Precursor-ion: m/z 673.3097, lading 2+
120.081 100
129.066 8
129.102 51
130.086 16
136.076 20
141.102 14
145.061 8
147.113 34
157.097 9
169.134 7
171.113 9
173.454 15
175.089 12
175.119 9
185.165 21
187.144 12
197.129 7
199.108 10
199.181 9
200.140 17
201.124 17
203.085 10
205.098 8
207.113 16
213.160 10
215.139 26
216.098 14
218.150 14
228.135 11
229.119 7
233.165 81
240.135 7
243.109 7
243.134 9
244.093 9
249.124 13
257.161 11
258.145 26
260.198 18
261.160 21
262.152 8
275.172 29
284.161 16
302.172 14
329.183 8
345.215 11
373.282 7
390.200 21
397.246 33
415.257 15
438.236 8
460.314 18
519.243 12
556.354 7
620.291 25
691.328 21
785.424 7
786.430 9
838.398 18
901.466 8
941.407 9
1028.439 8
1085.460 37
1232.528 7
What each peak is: 120.081 is immonium F, 233.165 is a2, 129.102 is y1-H2O, 1085.460 is y10, 147.113 is y1, 275.172 is y2, 258.145 is y2-NH3, 620.291 is y5, 390.200 is y3, 261.160 is b2, 691.328 is y6, 838.398 is y7, 130.086 is y1-NH3, 216.098 is int(DQ-CO), 519.243 is y4, 257.161 is y2-H2O, 941.407 is y8, 244.093 is int(DQ), 1028.439 is y9, 145.061 is int(GS), 205.098 is int(FG), 1232.528 is y11
Best match: LFGSCFATEDQK
Chance of being right: 99%
Modified residues: none | Elemental formula: C59H88N14O20S | Bonds covered: 11 of 11 | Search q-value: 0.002 | Source protein: Enoyl-CoA hydratase/isomerase family protein (crt, D5RAC1) | Residues: 229-240 | Protein's organism: Fusobacterium nucleatum | Precursor neutral mass: 1344.605 Da

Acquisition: The origin of the sample is Fusobacterium nucleatum subsp. nucleatum ATCC 23726. Sample conditions: strain: ATCC 23726; material: cells; genome: NZ_CP028109.1. The digest was prepared with trypsin. The instrument in this experiment was Orbitrap Fusion; ions were fragmented by HCD.